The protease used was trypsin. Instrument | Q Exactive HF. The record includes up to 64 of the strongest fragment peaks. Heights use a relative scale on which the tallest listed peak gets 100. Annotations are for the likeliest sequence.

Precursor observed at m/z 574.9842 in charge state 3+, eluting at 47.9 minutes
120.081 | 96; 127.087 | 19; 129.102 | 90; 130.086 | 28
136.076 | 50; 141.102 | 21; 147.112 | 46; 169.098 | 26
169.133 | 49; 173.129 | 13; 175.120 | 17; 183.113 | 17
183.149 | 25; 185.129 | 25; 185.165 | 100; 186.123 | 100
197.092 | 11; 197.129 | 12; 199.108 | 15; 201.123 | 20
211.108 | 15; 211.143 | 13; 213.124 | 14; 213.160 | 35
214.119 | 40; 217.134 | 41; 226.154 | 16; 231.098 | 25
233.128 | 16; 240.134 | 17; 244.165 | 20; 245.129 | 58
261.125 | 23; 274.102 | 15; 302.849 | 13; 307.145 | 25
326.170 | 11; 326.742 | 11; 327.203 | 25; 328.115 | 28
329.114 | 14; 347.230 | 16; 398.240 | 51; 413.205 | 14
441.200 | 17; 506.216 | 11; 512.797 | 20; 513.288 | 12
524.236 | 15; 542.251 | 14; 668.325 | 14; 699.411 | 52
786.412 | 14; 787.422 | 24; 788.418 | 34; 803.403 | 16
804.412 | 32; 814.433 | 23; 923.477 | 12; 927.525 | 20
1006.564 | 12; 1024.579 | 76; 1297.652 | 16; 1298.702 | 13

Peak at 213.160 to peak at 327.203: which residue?
The spacing comes out at 114.043. That corresponds to asparagine (N), residue mass 114.043.

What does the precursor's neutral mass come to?
It comes to 1721.931 Da, via (m/z − 1.00728) × 3.

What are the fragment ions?
147.11 = y1 | 699.41 = y6 | 814.43 = y7 | 927.53 = y8 | 1024.58 = y9 | 512.80 = y9++ | 1297.65 = y12 | 213.16 = b2 | 327.20 = b3 | 129.10 = y1-H2O | 130.09 = y1-NH3 | 1006.56 = y9-H2O | 185.17 = a2 | 274.10 = internal TGD | 326.17 = internal DPI | 441.20 = internal DPID

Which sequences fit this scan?
* IVNVTGDPIDERGPIK: confident

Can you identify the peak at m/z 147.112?
Assignment for m/z 147.112: y1, i.e. the last residue (K), charge 1+.

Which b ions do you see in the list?
b2 and b3.

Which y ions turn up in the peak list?
y1, y6, y7, y8, y9 and y12.

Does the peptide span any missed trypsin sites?
Cleavage did not occur after R12; the total is 1.